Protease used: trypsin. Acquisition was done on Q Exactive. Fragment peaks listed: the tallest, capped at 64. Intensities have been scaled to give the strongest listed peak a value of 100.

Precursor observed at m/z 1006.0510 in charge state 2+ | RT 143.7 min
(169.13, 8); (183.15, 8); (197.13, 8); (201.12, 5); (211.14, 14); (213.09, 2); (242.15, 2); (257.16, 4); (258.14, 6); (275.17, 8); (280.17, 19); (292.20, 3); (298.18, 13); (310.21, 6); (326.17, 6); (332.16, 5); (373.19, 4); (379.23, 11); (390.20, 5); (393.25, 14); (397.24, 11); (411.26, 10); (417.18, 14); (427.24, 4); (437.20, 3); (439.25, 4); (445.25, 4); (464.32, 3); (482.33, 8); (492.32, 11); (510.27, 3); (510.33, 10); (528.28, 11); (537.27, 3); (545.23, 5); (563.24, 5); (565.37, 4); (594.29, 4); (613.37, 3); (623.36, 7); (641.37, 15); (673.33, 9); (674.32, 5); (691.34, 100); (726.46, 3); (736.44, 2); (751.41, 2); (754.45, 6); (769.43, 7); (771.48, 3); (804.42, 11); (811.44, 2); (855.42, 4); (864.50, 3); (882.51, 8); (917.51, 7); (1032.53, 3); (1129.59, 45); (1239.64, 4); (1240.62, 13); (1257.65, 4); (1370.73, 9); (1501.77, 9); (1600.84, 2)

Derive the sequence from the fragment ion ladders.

Neutral mass 2010.087 Da (precursor m/z 1006.0510, 2+).

Start at 19.018 (water plus a proton) and follow the y series from the C-terminus:
y2 275.17: +256.15 = a mass that would fit K + Q
y3 390.20: +115.03 = D
y4 537.27: +147.07 = F
y5 594.29: +57.02 = G
y6 691.34: +97.05 = P
y7 804.42: +113.08 = L/I
y8 917.51: +113.09 = L/I
y9 1032.53: +115.02 = D
y10 1129.59: +97.06 = P
y11 1257.65: +128.06 = Q
y12 1370.73: +113.08 = L/I
y13 1501.77: +131.04 = M
y14 1600.84: +99.07 = V
From the final y ion to the whole peptide (MH+): 410.25 = a gap, left open

The b-ion series, read from the N-terminus, with a start of 1.007 (one proton):
b2 211.14: +210.13 = a mass that would fit L/I + P
b3 310.21: +99.07 = V
b4 411.26: +101.05 = T
b5 510.33: +99.07 = V
b6 641.37: +131.04 = M
b7 754.45: +113.08 = L/I
b8 882.51: +128.06 = Q

What the steps support is [210.13 Da]VTVMLQPDLLPGFD[256.15 Da]; they leave the rest open. L = Leu or Ile.

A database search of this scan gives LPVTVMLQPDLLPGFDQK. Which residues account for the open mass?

Gap 210.13 -> LP (210.137)
Gap 256.15 -> QK (256.154)
The peptide's calculated mass is 2010.086 Da.

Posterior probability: 99%
Identified fragments: 169.13: int. PV-CO, 183.15: a2, 197.13: int. PV, 201.12: int. VT, 211.14: b2, 213.09: int. PD, 242.15: int. LQ, 257.16: y2-H2O, 258.14: y2-NH3, 275.17: y2, 280.17: int. PVT-H2O, 292.20: b3-H2O, 298.18: int. PVT, 310.21: b3, 326.17: int. PDL, 332.16: int. TVM, 373.19: int. MLQ, 390.20: y3, 393.25: b4-H2O, 397.24: int. PVTV, 411.26: b4, 417.18: int. PGFD, 439.25: int. PDLL, 445.25: int. TVML, 482.33: a5, 492.32: b5-H2O, 510.33: b5, 528.28: int. PVTVM, 537.27: y4, 545.23: int. PGFDQ, 594.29: y5, 613.37: a6, 623.36: b6-H2O, 641.37: b6, 673.33: y6-H2O, 674.32: y6-NH3, 691.34: y6, 726.46: a7, 736.44: b7-H2O, 754.45: b7, 804.42: y7, 864.50: b8-H2O, 882.51: b8, 917.51: y8, 1032.53: y9, 1129.59: y10, 1239.64: y11-H2O, 1240.62: y11-NH3, 1257.65: y11, 1370.73: y12, 1501.77: y13, 1600.84: y14